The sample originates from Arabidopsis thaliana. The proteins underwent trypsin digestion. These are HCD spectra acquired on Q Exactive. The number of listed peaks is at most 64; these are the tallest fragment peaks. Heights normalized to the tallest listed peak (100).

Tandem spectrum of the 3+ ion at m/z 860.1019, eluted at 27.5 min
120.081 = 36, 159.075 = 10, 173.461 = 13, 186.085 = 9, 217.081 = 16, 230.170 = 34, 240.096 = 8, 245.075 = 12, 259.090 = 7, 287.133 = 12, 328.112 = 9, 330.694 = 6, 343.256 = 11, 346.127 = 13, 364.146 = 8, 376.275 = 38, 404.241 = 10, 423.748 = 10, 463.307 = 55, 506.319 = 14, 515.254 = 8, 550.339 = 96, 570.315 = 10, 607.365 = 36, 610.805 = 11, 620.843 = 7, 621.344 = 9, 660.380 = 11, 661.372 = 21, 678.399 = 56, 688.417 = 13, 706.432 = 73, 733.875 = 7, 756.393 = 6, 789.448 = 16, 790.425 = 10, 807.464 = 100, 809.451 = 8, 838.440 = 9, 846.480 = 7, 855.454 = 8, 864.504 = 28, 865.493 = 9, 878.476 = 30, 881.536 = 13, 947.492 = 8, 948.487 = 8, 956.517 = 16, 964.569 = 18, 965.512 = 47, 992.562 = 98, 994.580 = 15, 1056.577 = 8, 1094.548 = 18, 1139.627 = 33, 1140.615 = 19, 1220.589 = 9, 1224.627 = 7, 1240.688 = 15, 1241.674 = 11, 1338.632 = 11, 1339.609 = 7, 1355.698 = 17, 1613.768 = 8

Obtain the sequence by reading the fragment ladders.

At charge 3+, a precursor m/z of 860.1019 gives a neutral mass of 2577.284 Da.

From a start of water plus a proton (19.018), the y ions read from the C-terminal end:
y1 376.275: +357.257 = K(+229.16)
y2 463.307: +87.032 = S
y3 550.339: +87.032 = S
y4 678.399: +128.060 = Q
y6 878.476: +200.077 = possibly A + E (order not shown)
y7 965.512: +87.036 = S
y8 1094.548: +129.036 = E
y10 1338.632: +244.084 = possibly D + E, or M(+15.99) + P (order not shown)
Interval from the last y ion to the full peptide (MH+): 1239.66 = an unassigned stretch

We read the b series from the N-terminus, starting from a proton (1.007):
b1 343.256: +342.249 = L/I with the terminal +229.16
b2 506.319: +163.063 = Y
b3 607.365: +101.046 = T
b4 706.432: +99.067 = V
b6 864.504: +158.072 = possibly A + S, or G + T (order not shown)
b7 992.562: +128.058 = Q
b8 1139.627: +147.065 = F
b9 1240.688: +101.061 = T
b10 1355.698: +115.010 = D
b12 1613.768: +258.070 = a mass that would fit E + E

b 1355.698 plus y 1094.548 differs from the neutral mass plus two protons by 129.05 = E

These steps get as far as [TMT6plex]-LYTV[158.072]QFTDEES[200.077]QSSK[TMT6plex], leaving the gaps open. L is written for L/I.

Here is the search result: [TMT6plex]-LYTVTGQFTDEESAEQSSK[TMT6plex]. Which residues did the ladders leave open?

TG accounts for the 158.072 gap (calc. 158.069).
AE accounts for the 200.077 gap (calc. 200.080).
Whole peptide: calculated 2577.285 Da, measured 2577.284.

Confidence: confident
What each peak is:
120.081 → imm F
159.075 → int(TG)
186.085 → int(GQ)
217.081 → int(TD)
230.170 → whole tag
245.075 → int(DE)
259.090 → int(EE)
287.133 → int(TGQ)
328.112 → int(TDE-H2O)
330.694 → y4-H2O(2+)
343.256 → b1
346.127 → int(TDE)
376.275 → y1
463.307 → y2
506.319 → b2
550.339 → y3
607.365 → b3
660.380 → y4-H2O
661.372 → y4-NH3
678.399 → y4
688.417 → b4-H2O
706.432 → b4
790.425 → y5-NH3
846.480 → b6-H2O
864.504 → b6
878.476 → y6
947.492 → y7-H2O
948.487 → y7-NH3
964.569 → a7
965.512 → y7
992.562 → b7
1094.548 → y8
1139.627 → b8
1240.688 → b9
1338.632 → y10
1355.698 → b10
1613.768 → b12